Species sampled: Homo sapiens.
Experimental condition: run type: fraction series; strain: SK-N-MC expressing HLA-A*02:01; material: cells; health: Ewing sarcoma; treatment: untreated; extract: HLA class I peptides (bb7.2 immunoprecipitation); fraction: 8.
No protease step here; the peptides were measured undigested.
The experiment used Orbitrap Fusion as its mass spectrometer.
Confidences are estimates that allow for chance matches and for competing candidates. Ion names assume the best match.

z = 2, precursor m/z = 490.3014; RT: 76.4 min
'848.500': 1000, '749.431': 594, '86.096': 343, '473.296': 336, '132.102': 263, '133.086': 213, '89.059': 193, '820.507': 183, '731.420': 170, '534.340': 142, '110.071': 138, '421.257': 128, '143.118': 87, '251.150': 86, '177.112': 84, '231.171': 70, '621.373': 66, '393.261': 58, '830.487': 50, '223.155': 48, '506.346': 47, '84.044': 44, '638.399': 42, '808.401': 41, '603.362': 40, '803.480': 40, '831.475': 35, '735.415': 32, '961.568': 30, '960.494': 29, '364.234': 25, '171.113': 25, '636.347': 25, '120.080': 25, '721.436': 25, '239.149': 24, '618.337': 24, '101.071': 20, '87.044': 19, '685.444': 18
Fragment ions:
  132.102 y1
  231.171 y2
  171.113 b2
  421.257 b4
  534.340 b5
  621.373 b6
  749.431 b7
  848.500 b8
  603.362 b6-H2O
  731.420 b7-H2O
  830.487 b8-H2O
  831.475 b8-NH3
  143.118 a2
  393.261 a4
  506.346 a5
  721.436 a7
  820.507 a8
  223.155 int IH-CO
  251.150 int IH
  364.234 int LIH
  84.044 immonium Q-NH3
  86.096 immonium L/I
  101.071 immonium Q
  110.071 immonium H
Peptide call: GLIHISQVI - 0.99
Modified residues: none; Elemental formula: C45H78N12O12; Precursor mass error: +2.1 ppm; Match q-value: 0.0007; Measured neutral mass: 978.588 Da; Order not fixed by the main ion series: G1-L2, I3-H4